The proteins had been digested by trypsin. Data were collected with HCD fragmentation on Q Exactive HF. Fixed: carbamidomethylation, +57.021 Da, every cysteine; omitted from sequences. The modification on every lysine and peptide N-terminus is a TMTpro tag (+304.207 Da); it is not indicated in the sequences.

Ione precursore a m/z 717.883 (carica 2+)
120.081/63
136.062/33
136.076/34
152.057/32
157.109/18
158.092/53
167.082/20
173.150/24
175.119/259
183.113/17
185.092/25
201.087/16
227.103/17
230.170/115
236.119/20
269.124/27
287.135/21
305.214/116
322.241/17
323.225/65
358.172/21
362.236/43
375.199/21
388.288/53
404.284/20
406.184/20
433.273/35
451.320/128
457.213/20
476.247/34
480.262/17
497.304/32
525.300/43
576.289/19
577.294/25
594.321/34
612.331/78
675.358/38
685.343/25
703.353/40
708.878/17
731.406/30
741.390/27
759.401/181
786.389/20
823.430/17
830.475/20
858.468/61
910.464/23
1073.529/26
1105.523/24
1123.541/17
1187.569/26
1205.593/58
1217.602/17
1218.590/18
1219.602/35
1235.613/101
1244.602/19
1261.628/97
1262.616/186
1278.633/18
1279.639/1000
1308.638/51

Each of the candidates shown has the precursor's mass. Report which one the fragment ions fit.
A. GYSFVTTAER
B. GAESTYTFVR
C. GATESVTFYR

Answer: A, GYSFVTTAER.

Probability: 99%
Annotated peaks:
m/z 175.12: y1+ +R
m/z 375.20: y3+ +AE
m/z 476.25: y4+ +T
m/z 577.29: y5+ +T
m/z 823.43: y7+ +FV
m/z 910.46: y8+ +S
m/z 1073.53: y9+ +Y
m/z 362.24: b1+ +G
m/z 525.30: b2+ +Y
m/z 612.33: b3+ +S
m/z 759.40: b4+ +F
m/z 858.47: b5+ +V
m/z 157.11: y1-H2O+
m/z 158.09: y1-NH3+
m/z 287.14: y2-NH3+
m/z 358.17: y3-NH3+
m/z 594.32: b3-H2O+
m/z 741.39: b4-H2O+
m/z 497.30: a2+
m/z 731.41: a4+
m/z 830.48: a5+
m/z 708.88: precursor-H2O++
m/z 120.08: immonium F
m/z 136.08: immonium Y
m/z 305.21: cleaved tag